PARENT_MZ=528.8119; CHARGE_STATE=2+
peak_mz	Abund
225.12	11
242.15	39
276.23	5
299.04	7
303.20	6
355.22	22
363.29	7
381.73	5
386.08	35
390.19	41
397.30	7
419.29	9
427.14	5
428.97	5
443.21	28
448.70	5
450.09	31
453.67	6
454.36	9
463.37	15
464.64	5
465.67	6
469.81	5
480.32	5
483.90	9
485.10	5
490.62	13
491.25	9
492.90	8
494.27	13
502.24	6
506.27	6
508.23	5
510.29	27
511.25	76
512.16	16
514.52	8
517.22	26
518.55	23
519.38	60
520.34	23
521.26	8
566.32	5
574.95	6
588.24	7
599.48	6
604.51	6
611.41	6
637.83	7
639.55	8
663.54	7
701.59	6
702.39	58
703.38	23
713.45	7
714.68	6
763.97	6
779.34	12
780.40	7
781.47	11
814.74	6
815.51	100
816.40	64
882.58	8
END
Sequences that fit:
- LQIGQQITR (0.95)
Modified residues: none
Intensity explained: 43%
Backbone bonds with an ion: 5 of 8
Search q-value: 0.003
From protein: Uncharacterized protein (KP509_27G008600, A0A8T2RG56)
Observed mass: 1055.609 Da
Annotation: b2-NH3 at 225.12 | b2 at 242.15 | y2 at 276.23 | b3 at 355.22 | y8-H2O++ at 463.37 | y4 at 517.22 | parent-H2O++ at 519.38 | y6 at 702.39 | y6 isotope at 703.38 | b7 at 781.47 | y7 at 815.51 | y7 isotope at 816.40 | b8 at 882.58

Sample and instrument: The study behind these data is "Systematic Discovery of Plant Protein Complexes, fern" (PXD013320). Species sampled: Ceratopteris richardii. Experimental condition: run type: fraction series; material: frond extract; extract: native extract, size exclusion chromatography. Digestion of the proteins employed trypsin. Instrument of acquisition: Orbitrap Fusion. MS2 resolution: low (0.5 m/z tolerance).